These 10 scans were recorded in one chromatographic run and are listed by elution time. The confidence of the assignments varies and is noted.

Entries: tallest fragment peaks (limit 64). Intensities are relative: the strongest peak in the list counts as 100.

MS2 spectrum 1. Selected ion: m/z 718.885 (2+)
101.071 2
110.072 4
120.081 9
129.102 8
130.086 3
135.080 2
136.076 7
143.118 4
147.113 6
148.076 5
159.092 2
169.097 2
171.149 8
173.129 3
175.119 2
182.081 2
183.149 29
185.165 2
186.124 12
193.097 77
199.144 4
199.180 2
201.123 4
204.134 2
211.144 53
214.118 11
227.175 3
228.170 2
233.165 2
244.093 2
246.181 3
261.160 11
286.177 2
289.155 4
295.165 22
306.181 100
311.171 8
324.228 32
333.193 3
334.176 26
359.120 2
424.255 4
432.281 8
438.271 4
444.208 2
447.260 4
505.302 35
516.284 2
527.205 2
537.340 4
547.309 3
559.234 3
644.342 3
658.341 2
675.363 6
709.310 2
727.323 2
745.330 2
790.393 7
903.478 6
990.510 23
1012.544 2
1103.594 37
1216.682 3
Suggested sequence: (cam)-YIISLDQDSVVK
Assignment confidence: high, 85%
Competing matches: anything else, very low, 15%
Ions assigned:
147.113 → y1
246.181 → y2
432.281 → y4
547.309 → y5
675.363 → y6
790.393 → y7
903.478 → y8
990.510 → y9
1103.594 → y10
1216.682 → y11
334.176 → b2
447.260 → b3
129.102 → y1-H2O
130.086 → y1-NH3
228.170 → y2-H2O
658.341 → y6-NH3
516.284 → b4-H2O
193.097 → a1
306.181 → a2
171.149 → int(VV-CO)
173.129 → int(IS-CO)
199.144 → int(VV)
199.180 → int(II-CO)
201.123 → int(IS)
227.175 → int(II)
244.093 → int(DQ)
286.177 → int(SVV)
359.120 → int(DQD)
444.208 → int(SLDQ)
101.071 → immonium Q
136.076 → immonium Y

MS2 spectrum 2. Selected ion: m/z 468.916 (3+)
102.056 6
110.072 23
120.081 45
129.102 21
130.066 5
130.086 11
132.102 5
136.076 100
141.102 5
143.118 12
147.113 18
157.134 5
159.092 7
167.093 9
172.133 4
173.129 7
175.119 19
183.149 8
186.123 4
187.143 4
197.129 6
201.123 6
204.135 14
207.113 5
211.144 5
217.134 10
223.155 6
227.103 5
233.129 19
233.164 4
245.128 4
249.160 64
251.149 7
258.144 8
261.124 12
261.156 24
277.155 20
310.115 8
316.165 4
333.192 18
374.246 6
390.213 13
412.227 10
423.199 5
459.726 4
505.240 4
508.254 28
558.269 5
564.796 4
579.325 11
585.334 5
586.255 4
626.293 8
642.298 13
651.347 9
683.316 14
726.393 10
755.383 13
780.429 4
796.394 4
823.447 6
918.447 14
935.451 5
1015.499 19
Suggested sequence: IYLPYLHD(cam)WK
Assignment confidence: moderate, 70%
Competing matches: IYLPYLH(cam)DWK, very low, 5%; anything else, very low, 25%
Ions assigned (best match):
147.113 → y1
333.192 → y2
505.240 → y3
642.298 → y4
755.383 → y5
918.447 → y6
459.726 → y6(2+)
1015.499 → y7
508.254 → y7(2+)
564.796 → y8(2+)
277.155 → b2
129.102 → y1-H2O
130.086 → y1-NH3
316.165 → y2-NH3
249.160 → a2
183.149 → int(LP-CO)
211.144 → int(LP)
223.155 → int(LH-CO)
233.129 → int(PY-CO)
251.149 → int(LH)
261.124 → int(PY)
310.115 → int(HD(cam))
423.199 → int(LHD(cam))
683.316 → int(PYLHD(cam))
110.072 → immonium H
136.076 → immonium Y
159.092 → immonium W

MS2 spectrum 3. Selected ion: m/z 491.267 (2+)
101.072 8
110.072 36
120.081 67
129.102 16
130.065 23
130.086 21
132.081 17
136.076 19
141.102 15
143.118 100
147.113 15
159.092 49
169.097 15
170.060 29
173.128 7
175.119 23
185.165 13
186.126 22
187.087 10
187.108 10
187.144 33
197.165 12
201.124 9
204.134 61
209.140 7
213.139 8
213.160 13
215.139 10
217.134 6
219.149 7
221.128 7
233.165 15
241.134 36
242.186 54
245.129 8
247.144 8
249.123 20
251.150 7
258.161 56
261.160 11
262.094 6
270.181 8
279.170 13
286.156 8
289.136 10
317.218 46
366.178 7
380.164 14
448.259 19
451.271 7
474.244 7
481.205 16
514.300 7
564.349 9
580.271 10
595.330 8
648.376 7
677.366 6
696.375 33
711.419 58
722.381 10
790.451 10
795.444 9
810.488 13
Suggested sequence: WVTFMLK(cam)
Assignment confidence: low, 60%
Competing matches: WVTFM(cam)LK, very low, 10%; anything else, very low, 30%
Ions assigned (best match):
204.134 → y1
317.218 → y2
448.259 → y3
595.330 → y4
696.375 → y5
795.444 → y6
286.156 → b2
187.108 → y1-NH3
258.161 → a2
380.164 → int(TFM)
120.081 → immonium F
159.092 → immonium W

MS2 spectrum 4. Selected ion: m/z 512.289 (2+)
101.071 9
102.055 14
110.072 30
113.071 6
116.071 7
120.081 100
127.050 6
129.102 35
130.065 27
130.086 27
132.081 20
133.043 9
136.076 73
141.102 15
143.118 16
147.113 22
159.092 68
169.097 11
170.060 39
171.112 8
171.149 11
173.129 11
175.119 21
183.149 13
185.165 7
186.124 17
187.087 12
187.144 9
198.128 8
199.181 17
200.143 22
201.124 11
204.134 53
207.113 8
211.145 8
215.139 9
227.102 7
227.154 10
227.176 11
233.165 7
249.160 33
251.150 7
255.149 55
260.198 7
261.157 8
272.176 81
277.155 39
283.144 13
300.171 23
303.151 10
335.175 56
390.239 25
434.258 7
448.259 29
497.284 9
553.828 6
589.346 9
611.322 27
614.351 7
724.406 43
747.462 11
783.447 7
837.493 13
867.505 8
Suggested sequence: WLLYLM(cam)K
Assignment confidence: moderate, 75%
Competing matches: anything else, very low, 25%
Ions assigned:
147.113 → y1
335.175 → y2
448.259 → y3
611.322 → y4
724.406 → y5
837.493 → y6
300.171 → b2
129.102 → y1-H2O
130.086 → y1-NH3
272.176 → a2
390.239 → int(LLY)
136.076 → immonium Y
159.092 → immonium W

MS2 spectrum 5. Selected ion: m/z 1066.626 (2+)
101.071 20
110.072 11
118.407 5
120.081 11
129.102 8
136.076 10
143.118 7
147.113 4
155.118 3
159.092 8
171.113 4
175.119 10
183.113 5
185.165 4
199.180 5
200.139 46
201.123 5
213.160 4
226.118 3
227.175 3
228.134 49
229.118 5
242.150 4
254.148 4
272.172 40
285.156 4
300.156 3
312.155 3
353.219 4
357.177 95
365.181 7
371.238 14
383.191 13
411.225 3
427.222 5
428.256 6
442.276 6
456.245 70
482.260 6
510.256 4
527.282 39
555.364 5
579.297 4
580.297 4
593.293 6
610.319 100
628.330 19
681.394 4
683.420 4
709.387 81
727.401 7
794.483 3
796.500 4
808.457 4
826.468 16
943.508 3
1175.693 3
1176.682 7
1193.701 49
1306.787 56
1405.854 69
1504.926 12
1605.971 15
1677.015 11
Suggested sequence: (cam)-AVEVATVVIQPTALQLAVPR
Assignment confidence: moderate, 70%
Competing matches: anything else, very low, 30%
Ions assigned:
175.119 → y1
272.172 → y2
371.238 → y3
442.276 → y4
555.364 → y5
683.420 → y6
796.500 → y7
1193.701 → y11
1306.787 → y12
1405.854 → y13
1504.926 → y14
1605.971 → y15
1677.015 → y16
228.134 → b2
357.177 → b3
456.245 → b4
527.282 → b5
628.330 → b6
727.401 → b7
826.468 → b8
1175.693 → y11-H2O
1176.682 → y11-NH3
794.483 → y15-H2O(2+)
610.319 → b6-H2O
709.387 → b7-H2O
808.457 → b8-H2O
101.071 → a1
200.139 → a2
143.118 → int(VA-CO)
171.113 → int(VA)
183.113 → int(TV-H2O)
185.165 → int(VI-CO)
201.123 → int(TV)
213.160 → int(VI)
226.118 → int(QP)
229.118 → int(VE)
242.150 → int(IQ)
300.156 → int(EVA)

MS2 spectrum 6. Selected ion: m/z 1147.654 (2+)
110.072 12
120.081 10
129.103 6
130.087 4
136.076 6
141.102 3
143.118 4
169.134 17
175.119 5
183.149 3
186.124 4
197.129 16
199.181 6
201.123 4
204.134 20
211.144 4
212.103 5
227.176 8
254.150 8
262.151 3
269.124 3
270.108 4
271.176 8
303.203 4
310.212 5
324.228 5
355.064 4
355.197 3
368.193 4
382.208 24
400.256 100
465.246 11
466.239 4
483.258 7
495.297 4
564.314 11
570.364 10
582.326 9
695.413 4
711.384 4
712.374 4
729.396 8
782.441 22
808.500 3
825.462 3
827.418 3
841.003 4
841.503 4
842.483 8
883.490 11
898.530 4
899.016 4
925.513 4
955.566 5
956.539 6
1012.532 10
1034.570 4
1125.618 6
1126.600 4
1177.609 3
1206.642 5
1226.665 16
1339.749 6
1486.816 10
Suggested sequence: unidentified

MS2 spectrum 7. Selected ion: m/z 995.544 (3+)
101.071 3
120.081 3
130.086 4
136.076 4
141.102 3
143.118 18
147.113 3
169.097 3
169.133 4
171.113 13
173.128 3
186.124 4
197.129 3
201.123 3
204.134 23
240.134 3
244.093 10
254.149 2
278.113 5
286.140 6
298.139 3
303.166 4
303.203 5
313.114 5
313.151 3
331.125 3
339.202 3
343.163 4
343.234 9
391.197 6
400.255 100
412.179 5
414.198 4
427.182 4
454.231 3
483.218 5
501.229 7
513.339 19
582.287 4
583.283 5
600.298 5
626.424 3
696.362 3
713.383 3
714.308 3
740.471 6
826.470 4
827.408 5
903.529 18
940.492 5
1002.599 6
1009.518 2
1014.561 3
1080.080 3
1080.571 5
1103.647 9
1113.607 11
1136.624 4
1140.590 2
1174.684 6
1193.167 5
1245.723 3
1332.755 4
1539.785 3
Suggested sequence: no peptide assigned

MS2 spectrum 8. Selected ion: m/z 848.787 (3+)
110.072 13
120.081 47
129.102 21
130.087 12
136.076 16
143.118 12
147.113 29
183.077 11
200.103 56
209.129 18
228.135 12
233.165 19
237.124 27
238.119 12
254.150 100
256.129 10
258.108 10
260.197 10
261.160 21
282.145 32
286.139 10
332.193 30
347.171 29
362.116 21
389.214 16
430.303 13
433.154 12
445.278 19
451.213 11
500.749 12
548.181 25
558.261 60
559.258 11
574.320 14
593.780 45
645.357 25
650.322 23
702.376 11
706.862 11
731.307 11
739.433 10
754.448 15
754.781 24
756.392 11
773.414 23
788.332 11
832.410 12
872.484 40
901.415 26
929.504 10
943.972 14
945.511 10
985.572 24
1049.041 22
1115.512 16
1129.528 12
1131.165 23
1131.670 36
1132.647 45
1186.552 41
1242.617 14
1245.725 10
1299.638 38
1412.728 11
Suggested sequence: LREC(cam)D(cam)GLVDALIFIVQAEIGQK
Assignment confidence: low, 40%
Competing matches: (cam)-LREC(cam)DGLVDALIFIVQAEIGQK, very low, 15%; LRE(cam)C(cam)DGLVDALIFIVQAEIGQK, very low, 15%; anything else, very low, 30%
Ions assigned (best match):
147.113 → y1
332.193 → y3
445.278 → y4
574.320 → y5
645.357 → y6
773.414 → y7
872.484 → y8
985.572 → y9
1132.647 → y10
1245.725 → y11
731.307 → b5
788.332 → b6
901.415 → b7
451.213 → b7(2+)
500.749 → b8(2+)
1115.512 → b9
558.261 → b9(2+)
1186.552 → b10
593.780 → b10(2+)
1299.638 → b11
650.322 → b11(2+)
1412.728 → b12
706.862 → b12(2+)
129.102 → y1-H2O
130.087 → y1-NH3
756.392 → y7-NH3
200.103 → int(QA)
228.135 → int(VQ)
233.165 → int(IF-CO)
261.160 → int(IF)
286.139 → int(VDA)
120.081 → immonium F

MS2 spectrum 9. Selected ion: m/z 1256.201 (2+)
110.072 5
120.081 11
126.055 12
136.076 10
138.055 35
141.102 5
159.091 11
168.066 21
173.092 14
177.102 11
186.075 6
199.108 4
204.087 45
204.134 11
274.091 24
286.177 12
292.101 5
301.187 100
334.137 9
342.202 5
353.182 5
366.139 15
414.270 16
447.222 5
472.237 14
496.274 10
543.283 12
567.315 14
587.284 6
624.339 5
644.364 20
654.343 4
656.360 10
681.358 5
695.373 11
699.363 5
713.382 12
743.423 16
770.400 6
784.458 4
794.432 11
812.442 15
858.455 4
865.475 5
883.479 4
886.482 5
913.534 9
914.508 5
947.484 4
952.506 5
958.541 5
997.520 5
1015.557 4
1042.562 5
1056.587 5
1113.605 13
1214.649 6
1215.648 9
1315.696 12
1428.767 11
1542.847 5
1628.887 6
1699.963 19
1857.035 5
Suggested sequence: unidentified

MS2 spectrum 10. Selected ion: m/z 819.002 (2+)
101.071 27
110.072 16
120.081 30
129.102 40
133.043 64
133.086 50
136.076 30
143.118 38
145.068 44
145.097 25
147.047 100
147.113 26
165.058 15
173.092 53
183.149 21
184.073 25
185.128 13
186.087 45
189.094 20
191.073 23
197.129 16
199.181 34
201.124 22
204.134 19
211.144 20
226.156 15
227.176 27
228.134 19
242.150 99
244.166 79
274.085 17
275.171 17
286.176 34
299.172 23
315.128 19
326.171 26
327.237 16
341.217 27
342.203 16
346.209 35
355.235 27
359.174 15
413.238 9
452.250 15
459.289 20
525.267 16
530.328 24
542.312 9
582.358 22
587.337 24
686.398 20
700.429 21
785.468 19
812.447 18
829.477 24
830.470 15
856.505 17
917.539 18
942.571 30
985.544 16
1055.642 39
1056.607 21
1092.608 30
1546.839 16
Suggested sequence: unassigned

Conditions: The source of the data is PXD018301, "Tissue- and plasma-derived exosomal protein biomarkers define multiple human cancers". Species in the dataset: Homo sapiens and Mus musculus. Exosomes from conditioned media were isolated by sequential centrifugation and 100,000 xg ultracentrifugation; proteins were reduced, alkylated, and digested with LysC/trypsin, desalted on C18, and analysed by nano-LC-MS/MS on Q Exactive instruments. The sample: strain: 4T1 (breast cancer cell line); material: exosomes from cell culture supernatant; extract: sequential ultracentrifugation, tryptic digest. The digest was prepared with trypsin. Method used for fragmentation: HCD.